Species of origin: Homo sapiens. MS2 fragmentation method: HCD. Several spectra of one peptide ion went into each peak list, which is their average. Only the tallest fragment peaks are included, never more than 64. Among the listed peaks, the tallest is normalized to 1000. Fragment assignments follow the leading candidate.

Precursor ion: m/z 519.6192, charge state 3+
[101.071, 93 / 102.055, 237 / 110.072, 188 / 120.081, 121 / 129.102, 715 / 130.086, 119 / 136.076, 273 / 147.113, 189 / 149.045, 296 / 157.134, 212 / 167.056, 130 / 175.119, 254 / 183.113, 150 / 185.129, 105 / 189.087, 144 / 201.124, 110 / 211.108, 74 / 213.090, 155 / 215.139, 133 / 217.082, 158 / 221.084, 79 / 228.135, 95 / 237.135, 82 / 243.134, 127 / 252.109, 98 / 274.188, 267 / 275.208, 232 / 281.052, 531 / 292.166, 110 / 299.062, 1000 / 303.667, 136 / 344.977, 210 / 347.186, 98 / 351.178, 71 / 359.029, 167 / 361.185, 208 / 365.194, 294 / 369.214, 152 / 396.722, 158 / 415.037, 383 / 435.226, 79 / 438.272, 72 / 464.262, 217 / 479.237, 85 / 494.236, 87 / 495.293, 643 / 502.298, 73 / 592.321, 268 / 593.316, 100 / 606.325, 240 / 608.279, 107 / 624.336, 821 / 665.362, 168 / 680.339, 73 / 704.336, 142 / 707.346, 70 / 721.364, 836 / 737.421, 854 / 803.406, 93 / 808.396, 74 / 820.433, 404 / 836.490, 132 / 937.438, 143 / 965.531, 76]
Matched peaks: 101.071 [imm Q], 102.055 [imm E], 110.072 [imm H], 129.102 [y1-H2O], 130.086 [y1-NH3], 136.076 [imm Y], 147.113 [y1], 211.108 [b2-NH3], 215.139 [int(LE-CO)], 228.135 [b2], 237.135 [int(HV)], 243.134 [int(LE)], 252.109 [int(NH)], 275.208 [y2], 292.166 [int(YK)], 303.667 [y5-H2O^2+], 347.186 [b3-H2O], 351.178 [int(NHV)], 361.185 [b6^2+], 365.194 [b3], 369.214 [y6^2+], 438.272 [y3], 464.262 [b4], 479.237 [int(NHVQ)], 494.236 [int(HVQE)], 495.293 [y4], 592.321 [b5], 593.316 [b5 isotope], 606.325 [y5-H2O], 624.336 [y5], 665.362 [y11^2+], 704.336 [b6-NH3], 721.364 [b6], 737.421 [y6], 803.406 [b7-NH3], 820.433 [b7], 836.490 [y7], 965.531 [y8]
Peptide matches:
#1 LNHVQEVLEGYKK [almost certain]
Chemical formula: C70H113N19O21
Backbone bonds with an ion: 11 of 12
Stretches of unproven order: L1-N2